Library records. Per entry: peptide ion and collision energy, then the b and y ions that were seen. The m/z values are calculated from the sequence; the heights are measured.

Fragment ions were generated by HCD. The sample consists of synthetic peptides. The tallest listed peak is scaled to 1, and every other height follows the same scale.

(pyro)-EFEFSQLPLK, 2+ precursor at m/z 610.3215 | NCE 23
- (147.1128,0.160) = y1
- (259.1077,0.340) = b2
- (357.2496,0.880) = y3
- (388.1503,0.620) = b3
- (416.7500,0.120) = y7++
- (470.3337,0.330) = y4
- (535.2188,0.280) = b4
- (598.3923,0.260) = y5
- (622.2507,0.190) = b5
- (685.4243,1.000) = y6
- (750.3093,0.070) = b6
- (832.4927,0.550) = y7
- (863.3934,0.260) = b7

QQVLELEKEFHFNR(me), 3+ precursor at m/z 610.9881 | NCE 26
- (189.1346,0.030) = y1
- (257.1244,0.190) = b2
- (294.1561,0.110) = y4++
- (303.1775,0.030) = y2
- (356.1928,0.070) = b3
- (367.6903,0.150) = y5++
- (432.2116,0.050) = y6++
- (450.2459,0.170) = y3
- (496.2591,0.200) = y7++
- (560.7803,0.240) = y8++
- (587.3049,0.190) = y4
- (617.3224,0.660) = y9++
- (681.8437,0.840) = y10++
- (734.3733,0.150) = y5
- (738.3857,0.990) = y11++
- (787.9199,1.000) = y12++
- (840.4462,0.010) = b7
- (851.9492,0.080) = y13++
- (863.4158,0.120) = y6
- (991.5108,0.050) = y7
- (1120.5535,0.020) = y8

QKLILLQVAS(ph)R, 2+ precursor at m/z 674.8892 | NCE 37
- (175.1190,0.720) = y1
- (257.1608,0.320) = b2
- (370.2449,1.000) = b3
- (483.3289,0.220) = b4
- (753.3655,0.200) = y6
- (866.4495,0.200) = y7
- (1092.6177,0.100) = y9

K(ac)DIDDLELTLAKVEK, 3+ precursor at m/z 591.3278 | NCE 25
- (147.1128,0.140) = y1
- (276.1554,0.030) = y2
- (286.1397,0.530) = b2
- (287.6816,0.020) = y5++
- (344.2236,0.090) = y6++
- (375.2238,0.070) = y3
- (394.7475,0.240) = y7++
- (399.2238,0.160) = b3
- (436.2058,0.020) = b7++
- (451.2895,0.330) = y8++
- (492.7478,0.020) = b8++
- (503.3188,0.130) = y4
- (514.2507,0.080) = b4
- (515.8108,0.060) = y9++
- (543.2717,0.190) = b9++
- (572.3528,0.080) = y10++
- (574.3559,0.390) = y5
- (629.2777,0.250) = b5
- (629.8663,0.110) = y11++
- (687.4399,0.340) = y6
- (742.3618,0.200) = b6
- (743.9218,1.000) = y13++
- (748.9139,0.070) = b13++
- (788.4876,0.590) = y7
- (801.4352,0.580) = y14++
- (813.4352,0.030) = b14++
- (871.4044,0.520) = b7
- (901.5717,0.270) = y8
- (984.4884,0.070) = b8
- (1030.6143,0.070) = y9
- (1085.5361,0.060) = b9

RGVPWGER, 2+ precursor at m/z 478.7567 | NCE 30
- (175.1190,1.000) = y1
- (214.1299,0.040) = b2
- (304.1616,0.010) = y2
- (313.1983,0.360) = b3
- (322.6612,0.120) = y5++
- (361.1830,0.060) = y3
- (410.2510,0.050) = b4
- (547.2623,0.070) = y4
- (596.3303,0.320) = b5
- (644.3151,0.640) = y5
- (653.3518,0.290) = b6
- (743.3835,0.130) = y6
- (782.3944,0.650) = b7
- (800.4050,0.610) = y7

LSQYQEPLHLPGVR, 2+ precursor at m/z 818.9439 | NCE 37
- (175.1190,0.170) = y1
- (201.1234,0.070) = b2
- (329.1819,0.120) = b3
- (331.2088,0.030) = y3
- (428.2616,0.770) = y4
- (444.7743,0.030) = y8++
- (492.2453,0.050) = b4
- (541.3456,0.240) = y5
- (620.3038,0.030) = b5
- (678.4045,0.230) = y6
- (791.4886,0.080) = y7
- (846.3992,0.030) = b7
- (888.5414,1.000) = y8
- (1017.5840,0.260) = y9
- (1096.5422,0.040) = b9
- (1145.6426,0.210) = y10
- (1308.7059,0.170) = y11

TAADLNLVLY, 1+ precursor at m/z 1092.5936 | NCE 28
- (173.0921,0.030) = b2
- (244.1292,0.030) = b3
- (295.1652,0.020) = y2
- (359.1561,0.190) = b4
- (394.2336,0.010) = y3
- (472.2402,0.220) = b5
- (586.2831,0.400) = b6
- (699.3672,1.000) = b7
- (798.4356,0.580) = b8
- (911.5197,0.170) = b9

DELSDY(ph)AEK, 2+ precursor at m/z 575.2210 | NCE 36
- (147.1128,0.180) = y1
- (245.0768,0.920) = b2
- (276.1554,0.120) = y2
- (347.1925,0.170) = y3
- (358.1609,0.100) = b3
- (396.6442,0.010) = y6++
- (590.2222,0.320) = y4
- (705.2491,0.300) = y5
- (792.2811,1.000) = y6
- (905.3652,0.350) = y7

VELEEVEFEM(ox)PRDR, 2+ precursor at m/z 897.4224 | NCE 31
- (175.1190,1.000) = y1
- (229.1183,0.875) = b2
- (290.1459,0.125) = y2
- (342.2024,0.250) = b3
- (471.2449,0.250) = b4
- (483.7267,0.250) = y7++
- (543.2997,0.250) = y4
- (597.7822,0.250) = y9++
- (600.2875,0.375) = b5
- (662.3035,0.250) = y10++
- (690.3351,0.125) = y5
- (699.3560,0.250) = b6
- (783.3669,0.750) = y12++
- (828.3986,0.250) = b7
- (975.4670,0.125) = b8
- (1619.7257,0.125) = b13

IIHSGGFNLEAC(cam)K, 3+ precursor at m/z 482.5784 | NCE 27
- (147.1128,0.150) = y1
- (227.1754,0.030) = b2
- (307.1435,0.230) = y2
- (310.6573,0.110) = y5++
- (356.6925,0.040) = b7++
- (364.2343,0.110) = b3
- (367.6787,0.020) = y6++
- (378.1806,0.970) = y3
- (413.7140,0.220) = b8++
- (451.2664,0.040) = b4
- (470.2560,0.050) = b9++
- (507.2232,1.000) = y4
- (565.3093,0.310) = b6
- (610.2798,0.040) = y11++
- (620.3073,0.440) = y5
- (666.8219,0.030) = y12++
- (712.3777,0.390) = b7
- (734.3502,0.120) = y6
- (826.4206,0.670) = b8
- (938.4400,0.020) = y8
- (939.5047,0.060) = b9

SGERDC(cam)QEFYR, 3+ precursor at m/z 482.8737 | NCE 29
- (145.0608,0.270) = b2
- (175.1190,0.280) = y1
- (215.6059,0.020) = b4++
- (243.1290,0.050) = y3++
- (273.1194,0.050) = b5++
- (274.1034,0.030) = b3
- (338.1823,0.400) = y2
- (353.1347,0.110) = b6++
- (417.1640,0.100) = b7++
- (430.2045,0.060) = b4
- (451.6949,0.010) = y6++
- (481.6852,0.060) = b8++
- (485.2507,1.000) = y3
- (545.2314,0.200) = b5
- (587.2589,0.170) = y8++
- (614.2933,0.730) = y4
- (651.7802,0.430) = y9++
- (680.2910,0.640) = y10++
- (705.2621,0.190) = b6
- (742.3519,0.100) = y5
- (833.3206,0.120) = b7
- (902.3825,0.020) = y6
- (962.3632,0.050) = b8
- (1017.4095,0.010) = y7